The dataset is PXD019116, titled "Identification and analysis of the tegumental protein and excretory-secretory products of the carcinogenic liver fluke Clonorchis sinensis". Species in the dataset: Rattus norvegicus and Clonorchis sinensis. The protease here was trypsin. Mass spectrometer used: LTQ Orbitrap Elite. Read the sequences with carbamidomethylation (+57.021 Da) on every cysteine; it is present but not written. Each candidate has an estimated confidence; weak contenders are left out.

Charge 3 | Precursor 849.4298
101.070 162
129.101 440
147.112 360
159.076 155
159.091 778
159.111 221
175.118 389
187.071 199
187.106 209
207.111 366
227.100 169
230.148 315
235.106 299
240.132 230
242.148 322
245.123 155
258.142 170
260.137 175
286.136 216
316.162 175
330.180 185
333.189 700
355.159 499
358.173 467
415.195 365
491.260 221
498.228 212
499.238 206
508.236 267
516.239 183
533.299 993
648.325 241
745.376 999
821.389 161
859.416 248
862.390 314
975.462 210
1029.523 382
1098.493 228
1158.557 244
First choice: TKYDPEQIQVSVEGLNPDGTLSR (99%)
Mods: none
Monoisotopic mass: 2545.2660 Da
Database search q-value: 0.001
Observed mass: 2545.268 Da
Explained peaks:
745.376 → y7
533.299 → y5
355.159 → internal PEQ
175.118 → y1
1029.523 → y10
230.148 → b2
862.390 → b7
508.236 → b4
859.416 → y8
1158.557 → y11
648.325 → y6
286.136 → internal VEG
975.462 → b8
101.070 → imm. Q
245.123 → y2-NH3